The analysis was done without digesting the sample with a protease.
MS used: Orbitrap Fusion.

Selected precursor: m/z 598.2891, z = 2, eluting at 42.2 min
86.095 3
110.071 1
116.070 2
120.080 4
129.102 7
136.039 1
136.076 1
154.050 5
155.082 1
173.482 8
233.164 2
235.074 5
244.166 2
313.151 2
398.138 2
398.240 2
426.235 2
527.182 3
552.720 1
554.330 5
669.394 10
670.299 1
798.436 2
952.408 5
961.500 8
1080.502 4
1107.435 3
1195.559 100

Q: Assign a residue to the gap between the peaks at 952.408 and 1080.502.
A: For a gap of 128.094, the match is lysine (K), with residue mass 128.095.

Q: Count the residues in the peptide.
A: It has 11 residues.

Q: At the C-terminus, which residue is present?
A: P (proline).

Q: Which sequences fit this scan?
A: SM(ox)YEPGSALKP, probability 99%

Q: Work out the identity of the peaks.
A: 116.070 = y1 +P, 244.166 = y2 +K, 669.394 = y7, 798.436 = y8 +E, 961.500 = y9 +Y, 235.074 = b2 +SM(ox), 398.138 = b3 +Y, 527.182 = b4 +E, 952.408 = b9, 1080.502 = b10 +K, 554.330 = y6-H2O, 1195.559 = prec, 313.151 = internal PGSA, 426.235 = internal PGSAL, 86.095 = imm(L/I), 136.076 = imm(Y)

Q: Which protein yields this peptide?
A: ARF GTPase-activating protein GIT1 (GIT1, Q9Y2X7), residues 508 to 518.

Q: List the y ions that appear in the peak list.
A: y1, y2, y7, y8 and y9.